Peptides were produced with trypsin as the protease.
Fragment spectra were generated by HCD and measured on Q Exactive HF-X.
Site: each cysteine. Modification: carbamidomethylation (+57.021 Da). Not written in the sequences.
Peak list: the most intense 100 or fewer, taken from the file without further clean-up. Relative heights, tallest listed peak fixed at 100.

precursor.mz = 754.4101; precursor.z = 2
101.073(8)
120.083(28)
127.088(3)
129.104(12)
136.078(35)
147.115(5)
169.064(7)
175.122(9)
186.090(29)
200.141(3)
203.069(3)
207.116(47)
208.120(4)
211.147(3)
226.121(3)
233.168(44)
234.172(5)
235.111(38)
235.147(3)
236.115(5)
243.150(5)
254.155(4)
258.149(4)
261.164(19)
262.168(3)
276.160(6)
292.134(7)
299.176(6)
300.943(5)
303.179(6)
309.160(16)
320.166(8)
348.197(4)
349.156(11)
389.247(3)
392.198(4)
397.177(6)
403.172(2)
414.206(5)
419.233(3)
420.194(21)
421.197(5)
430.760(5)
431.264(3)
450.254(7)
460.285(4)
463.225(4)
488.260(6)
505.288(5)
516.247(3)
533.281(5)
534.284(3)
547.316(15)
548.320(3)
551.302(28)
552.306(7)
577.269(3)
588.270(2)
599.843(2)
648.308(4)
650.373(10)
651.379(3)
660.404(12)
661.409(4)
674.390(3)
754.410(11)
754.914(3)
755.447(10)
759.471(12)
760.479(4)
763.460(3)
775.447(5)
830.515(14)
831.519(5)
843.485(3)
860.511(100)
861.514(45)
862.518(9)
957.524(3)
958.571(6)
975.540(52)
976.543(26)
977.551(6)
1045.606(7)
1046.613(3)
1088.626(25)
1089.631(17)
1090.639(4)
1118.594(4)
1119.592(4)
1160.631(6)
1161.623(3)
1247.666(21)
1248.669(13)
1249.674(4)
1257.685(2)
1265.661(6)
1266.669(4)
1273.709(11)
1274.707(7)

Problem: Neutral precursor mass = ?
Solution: That works out to 1506.806 Da: (m/z − 1.00728) × 2.

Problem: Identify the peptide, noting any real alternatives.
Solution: LFSDSQAVISAIEK, strong, 90%

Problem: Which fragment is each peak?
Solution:
  101.07 imm. Q
  120.08 imm. F
  129.10 y1-H2O
  147.12 y1
  233.17 a2
  234.17 a2 isotope
  243.15 b2-H2O
  258.15 y2-H2O
  261.16 b2
  262.17 b2 isotope
  276.16 y2
  299.18 internal QAV
  348.20 b3
  389.25 y3
  460.29 y4
  463.23 b4
  547.32 y5
  548.32 y5 isotope
  660.40 y6
  661.41 y6 isotope
  754.41 prec^2+
  754.91 prec^2+ isotope
  759.47 y7
  760.48 y7 isotope
  830.52 y8
  831.52 y8 isotope
  958.57 y9
  1045.61 y10
  1046.61 y10 isotope
  1160.63 y11
  1247.67 y12
  1248.67 y12 isotope
  1249.67 y12 2nd isotope
Probably co-isolated: AYGQIDPLVTFQR, 2+, precursor 754.40. Ions: y1 175.12, b2 235.11, b3 292.13, b4 420.19, y3 450.25, b5 533.28, y4 551.30, b6 648.31, y5 650.37, y6 763.46, y7 860.51, b9 957.52, y8 975.54, y9 1088.63, y11 1273.71